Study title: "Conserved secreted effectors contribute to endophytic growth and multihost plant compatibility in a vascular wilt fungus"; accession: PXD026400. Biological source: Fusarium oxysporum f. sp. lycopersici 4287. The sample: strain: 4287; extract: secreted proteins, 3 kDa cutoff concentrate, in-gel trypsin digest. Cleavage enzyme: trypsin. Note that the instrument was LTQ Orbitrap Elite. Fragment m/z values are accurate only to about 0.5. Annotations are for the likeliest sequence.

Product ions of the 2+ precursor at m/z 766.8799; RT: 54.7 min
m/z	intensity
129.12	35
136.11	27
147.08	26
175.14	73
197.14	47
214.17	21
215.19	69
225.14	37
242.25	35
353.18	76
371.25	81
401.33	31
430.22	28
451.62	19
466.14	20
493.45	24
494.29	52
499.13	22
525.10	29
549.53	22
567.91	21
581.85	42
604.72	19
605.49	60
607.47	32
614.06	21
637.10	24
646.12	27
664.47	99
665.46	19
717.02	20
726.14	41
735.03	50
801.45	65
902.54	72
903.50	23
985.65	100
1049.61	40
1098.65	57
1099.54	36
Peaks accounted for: 175.14 is y1, 494.29 is y4, 607.47 is y5, 664.47 is y6, 801.45 is y7, 401.33 is y7++, 902.54 is y8, 1049.61 is y9, 581.85 is y10++, 646.12 is y11++, 371.25 is b3, 637.10 is y11-H2O++, 225.14 is b2-H2O, 353.18 is b3-H2O, 215.19 is a2, 665.46 is y6 iso1, 903.50 is y8 iso1
Putative IDs:
1. ELQIM(+15.99)THGIGFDR: 99%
Modified residues: oxidation on M5 | Molecular formula: C66H105N19O21S | Monoisotopic mass: 1531.7453 Da | Precursor error: -0.0 ppm | Intensity explained: 52%